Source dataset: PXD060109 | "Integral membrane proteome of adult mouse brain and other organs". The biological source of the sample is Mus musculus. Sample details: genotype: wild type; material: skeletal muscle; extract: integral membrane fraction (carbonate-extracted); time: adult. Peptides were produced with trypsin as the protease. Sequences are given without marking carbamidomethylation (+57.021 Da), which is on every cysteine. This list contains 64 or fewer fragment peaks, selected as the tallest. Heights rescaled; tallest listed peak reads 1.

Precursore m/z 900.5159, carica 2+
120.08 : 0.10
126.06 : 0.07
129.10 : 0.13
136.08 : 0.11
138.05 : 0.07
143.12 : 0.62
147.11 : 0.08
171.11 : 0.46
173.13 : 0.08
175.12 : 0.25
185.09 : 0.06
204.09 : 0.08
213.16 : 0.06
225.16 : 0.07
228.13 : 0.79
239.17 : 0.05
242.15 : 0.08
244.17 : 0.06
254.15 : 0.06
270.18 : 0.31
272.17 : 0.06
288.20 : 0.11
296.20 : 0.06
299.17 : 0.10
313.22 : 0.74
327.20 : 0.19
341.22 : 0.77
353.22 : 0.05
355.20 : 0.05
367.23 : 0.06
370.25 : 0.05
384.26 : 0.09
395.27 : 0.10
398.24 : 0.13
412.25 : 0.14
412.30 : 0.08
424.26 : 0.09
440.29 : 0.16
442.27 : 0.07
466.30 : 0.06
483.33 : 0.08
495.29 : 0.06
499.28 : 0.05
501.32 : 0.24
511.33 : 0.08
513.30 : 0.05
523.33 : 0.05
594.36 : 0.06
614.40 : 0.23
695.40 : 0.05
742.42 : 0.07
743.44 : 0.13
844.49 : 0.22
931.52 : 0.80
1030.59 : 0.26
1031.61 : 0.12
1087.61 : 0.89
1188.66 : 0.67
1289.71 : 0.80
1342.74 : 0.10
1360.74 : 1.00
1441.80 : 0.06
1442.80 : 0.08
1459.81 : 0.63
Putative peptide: AVGIVATTGVSTEIGK(+27.99)IR
How sure: very likely
Modifications: formylation on K16
Calculated mass: 1799.0153 Da
Precursor mass error: +1.1 ppm
Matched intensity: 80%
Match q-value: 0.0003
Protein match: Sarcoplasmic/endoplasmic reticulum calcium ATPase 1 (Atp2a1, Q8R429)
Position in protein: 219-236
Measured neutral mass: 1799.017 Da
Order not fixed by the main ion series: A1-V2, G15-K16
Labelled peaks: 1360.74 is y13, 1087.61 is y10, 1289.71 is y12, 931.52 is y8, 228.13 is b3, 341.22 is b4, 313.22 is a4, 1188.66 is y11, 1459.81 is y14, 143.12 is a2, 171.11 is b2, 270.18 is int. K(+27.99)I, 1030.59 is y9, 175.12 is y1, 501.32 is y4, 614.40 is y5, 844.49 is y7, 327.20 is int. IGK(+27.99), 440.29 is b5, 743.44 is y6, 288.20 is y2, 1342.74 is y13-H2O, 511.33 is b6, 1442.80 is y14-NH3, 483.33 is a6, 594.36 is b7-H2O, 213.16 is int. IV, 1441.80 is y14-H2O, 695.40 is b8-H2O